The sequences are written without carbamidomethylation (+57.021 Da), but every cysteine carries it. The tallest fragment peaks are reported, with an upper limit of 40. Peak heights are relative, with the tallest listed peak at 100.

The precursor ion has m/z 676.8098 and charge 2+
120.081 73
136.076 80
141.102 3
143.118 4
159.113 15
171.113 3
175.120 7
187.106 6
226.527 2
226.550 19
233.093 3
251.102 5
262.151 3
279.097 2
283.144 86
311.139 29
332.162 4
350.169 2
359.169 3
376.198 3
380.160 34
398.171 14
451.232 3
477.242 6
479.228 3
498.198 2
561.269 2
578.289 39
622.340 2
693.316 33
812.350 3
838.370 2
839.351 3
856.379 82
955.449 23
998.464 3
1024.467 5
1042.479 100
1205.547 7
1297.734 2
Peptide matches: {"FYSVYDTTNSR": 0.99}
Modified residues: none | Calculated mass: 1351.6044 Da | Matched intensity: 94% | Cleavages seen: 10 of 10 | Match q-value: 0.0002
Ions assigned: 1042.479 = y9 | 283.144 = a2 | 856.379 = y7 | 136.076 = immonium Y | 120.081 = immonium F | 578.289 = y5 | 380.160 = b3-H2O | 693.316 = y6 | 311.139 = b2 | 955.449 = y8 | 159.113 = SV-CO internal | 398.171 = b3 | 1205.547 = y10 | 175.120 = y1 | 477.242 = y4 | 187.106 = SV internal | 251.102 = YS internal | 1024.467 = y9-H2O | 332.162 = YSV-H2O internal | 839.351 = y7-NH3 | 262.151 = y2 | 479.228 = b4-H2O | 359.169 = y3-NH3 | 233.093 = YS-H2O internal | 376.198 = y3 | 350.169 = YSV internal | 279.097 = YD internal | 838.370 = y7-H2O

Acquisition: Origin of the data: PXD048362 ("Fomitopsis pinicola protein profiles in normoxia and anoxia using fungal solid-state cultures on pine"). The biological source of the sample is Fomitopsis pinicola. Cleaved with trypsin. Measurements were performed with Orbitrap Exploris 480 as the instrument.